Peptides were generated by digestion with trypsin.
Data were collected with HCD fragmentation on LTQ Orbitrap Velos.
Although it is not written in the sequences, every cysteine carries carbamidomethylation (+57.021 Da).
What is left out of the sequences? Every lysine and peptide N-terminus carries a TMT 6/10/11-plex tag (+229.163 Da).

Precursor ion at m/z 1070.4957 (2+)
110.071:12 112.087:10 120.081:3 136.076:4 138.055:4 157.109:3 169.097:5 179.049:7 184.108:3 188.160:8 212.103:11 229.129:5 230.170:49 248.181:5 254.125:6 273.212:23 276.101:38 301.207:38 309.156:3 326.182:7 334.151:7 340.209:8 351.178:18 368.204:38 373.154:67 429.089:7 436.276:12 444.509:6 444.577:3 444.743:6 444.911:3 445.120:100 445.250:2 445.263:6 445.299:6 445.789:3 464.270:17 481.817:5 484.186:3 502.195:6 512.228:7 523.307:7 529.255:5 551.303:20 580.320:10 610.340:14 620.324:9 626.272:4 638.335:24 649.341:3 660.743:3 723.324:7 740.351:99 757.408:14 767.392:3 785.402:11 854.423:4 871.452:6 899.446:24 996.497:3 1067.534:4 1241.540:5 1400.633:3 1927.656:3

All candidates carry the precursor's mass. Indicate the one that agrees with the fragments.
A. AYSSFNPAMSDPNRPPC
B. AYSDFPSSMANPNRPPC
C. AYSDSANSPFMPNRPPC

Answer A: AYSSFNPAMSDPNRPPC. Totals of matched b and y ions: 15 for A, 9 for B and 9 for C.

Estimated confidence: very strong
Explained peaks: 179.049 y1, 276.101 y2, 373.154 y3, 529.255 y4, 740.351 y6, 1241.540 y11, 301.207 b1, 464.270 b2, 551.303 b3, 638.335 b4, 785.402 b5, 899.446 b6, 996.497 b7, 1067.534 b8, 1400.633 b11, 512.228 y4-NH3, 626.272 y5-NH3, 723.324 y6-NH3, 620.324 b4-H2O, 767.392 b5-H2O, 273.212 a1, 436.276 a2, 523.307 a3, 610.340 a4, 757.408 a5, 871.452 a6, 169.097 int PA, 184.108 int NP-CO, 212.103 int NP, 368.204 int PNR, 502.195 int PAMSD, 112.087 imm R-NH3, 120.081 imm F, 136.076 imm Y, 230.170 cleaved tag